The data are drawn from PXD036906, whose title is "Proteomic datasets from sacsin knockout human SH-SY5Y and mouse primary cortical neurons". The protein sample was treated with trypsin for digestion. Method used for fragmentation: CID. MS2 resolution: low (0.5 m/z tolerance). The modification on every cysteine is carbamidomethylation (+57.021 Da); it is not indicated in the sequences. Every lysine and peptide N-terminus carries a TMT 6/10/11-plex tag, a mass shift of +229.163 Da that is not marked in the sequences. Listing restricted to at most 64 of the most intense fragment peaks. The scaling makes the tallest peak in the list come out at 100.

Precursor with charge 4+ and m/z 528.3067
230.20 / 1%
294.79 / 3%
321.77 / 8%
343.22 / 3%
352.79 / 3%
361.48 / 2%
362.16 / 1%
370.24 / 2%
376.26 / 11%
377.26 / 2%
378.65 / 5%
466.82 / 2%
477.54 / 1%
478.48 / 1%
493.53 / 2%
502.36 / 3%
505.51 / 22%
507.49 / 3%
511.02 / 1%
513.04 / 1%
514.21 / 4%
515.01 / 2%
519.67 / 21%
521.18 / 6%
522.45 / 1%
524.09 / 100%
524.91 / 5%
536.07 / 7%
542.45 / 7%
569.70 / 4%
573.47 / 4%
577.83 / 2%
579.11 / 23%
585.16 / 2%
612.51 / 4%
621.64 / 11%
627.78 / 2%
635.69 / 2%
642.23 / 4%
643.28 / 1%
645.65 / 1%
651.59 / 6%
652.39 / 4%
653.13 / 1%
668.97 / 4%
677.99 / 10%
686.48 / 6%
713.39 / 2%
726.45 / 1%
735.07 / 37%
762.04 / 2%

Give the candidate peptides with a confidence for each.
1) AIRDGVIEASINHEK, 99%

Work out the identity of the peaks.
* 321.77 = y3++
* 376.26 = y1
* 377.26 = y1 13C
* 505.51 = y2 or y7-H2O++
* 524.09 = prec-H2O++++
* 577.83 = b9++
* 579.11 = y8++ or b14+++
* 621.64 = b10++
* 642.23 = y3
* 643.28 = y3 13C
* 677.99 = b11++
* 735.07 = b12++